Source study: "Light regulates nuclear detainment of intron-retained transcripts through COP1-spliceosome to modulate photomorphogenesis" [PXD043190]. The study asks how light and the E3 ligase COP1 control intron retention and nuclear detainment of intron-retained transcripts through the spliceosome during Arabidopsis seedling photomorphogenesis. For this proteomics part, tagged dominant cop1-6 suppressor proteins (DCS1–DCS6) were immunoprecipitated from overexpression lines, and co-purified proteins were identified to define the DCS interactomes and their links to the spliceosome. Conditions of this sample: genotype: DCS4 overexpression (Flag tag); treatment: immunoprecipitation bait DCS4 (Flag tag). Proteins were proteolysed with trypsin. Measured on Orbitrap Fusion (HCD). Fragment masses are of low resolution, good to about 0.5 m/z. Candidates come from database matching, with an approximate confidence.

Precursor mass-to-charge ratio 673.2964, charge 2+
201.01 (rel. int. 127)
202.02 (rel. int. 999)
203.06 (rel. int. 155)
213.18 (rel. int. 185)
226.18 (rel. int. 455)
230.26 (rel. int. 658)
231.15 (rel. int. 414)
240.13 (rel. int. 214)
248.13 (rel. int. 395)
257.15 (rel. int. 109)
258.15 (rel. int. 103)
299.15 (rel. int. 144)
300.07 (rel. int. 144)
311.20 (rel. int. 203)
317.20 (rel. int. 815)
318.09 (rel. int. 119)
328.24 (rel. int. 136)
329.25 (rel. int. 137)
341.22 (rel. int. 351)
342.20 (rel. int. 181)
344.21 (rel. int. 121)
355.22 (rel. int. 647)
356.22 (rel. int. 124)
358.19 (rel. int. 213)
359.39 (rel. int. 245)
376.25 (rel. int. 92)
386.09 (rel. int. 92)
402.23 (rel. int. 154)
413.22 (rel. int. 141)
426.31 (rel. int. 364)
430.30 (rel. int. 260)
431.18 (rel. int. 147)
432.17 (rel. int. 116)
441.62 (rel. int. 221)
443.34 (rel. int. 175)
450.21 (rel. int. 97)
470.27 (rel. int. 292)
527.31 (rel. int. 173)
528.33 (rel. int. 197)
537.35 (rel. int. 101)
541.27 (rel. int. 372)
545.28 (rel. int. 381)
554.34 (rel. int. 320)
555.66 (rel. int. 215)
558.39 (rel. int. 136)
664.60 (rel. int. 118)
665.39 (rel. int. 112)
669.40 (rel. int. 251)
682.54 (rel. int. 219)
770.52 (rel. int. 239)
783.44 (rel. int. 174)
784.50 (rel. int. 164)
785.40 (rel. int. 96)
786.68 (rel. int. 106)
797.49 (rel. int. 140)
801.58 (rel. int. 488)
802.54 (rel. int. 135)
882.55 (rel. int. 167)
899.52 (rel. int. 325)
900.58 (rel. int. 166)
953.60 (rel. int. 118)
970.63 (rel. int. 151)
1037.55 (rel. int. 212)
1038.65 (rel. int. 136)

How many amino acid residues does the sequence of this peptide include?
12 residues in total.

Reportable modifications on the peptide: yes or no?
Negative.

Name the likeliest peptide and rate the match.
NSDIDPQEAQQT
P(correct): 0.99
Close rivals: none found

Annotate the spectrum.
b2 at 202.02; b3 at 317.20; y7 at 801.58; y2 at 248.13; b5 at 545.28; b8 at 899.52; b4 at 430.30; b7 at 770.52; b5-NH3 at 528.33; y7-H2O at 783.44; b5-H2O at 527.31; b8 iso1 at 900.58; a4 at 402.23; b9 at 970.63; b3-H2O at 299.15; b4-NH3 at 413.22; y5-H2O at 558.39; y7 iso1 at 802.54; precursor-H2O++ at 664.60; y3 at 376.25

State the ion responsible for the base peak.
The signal at m/z 202.02 is annotated b2: the first 2 residues (NS), charge 1+.

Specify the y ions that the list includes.
y2, y3 and y7.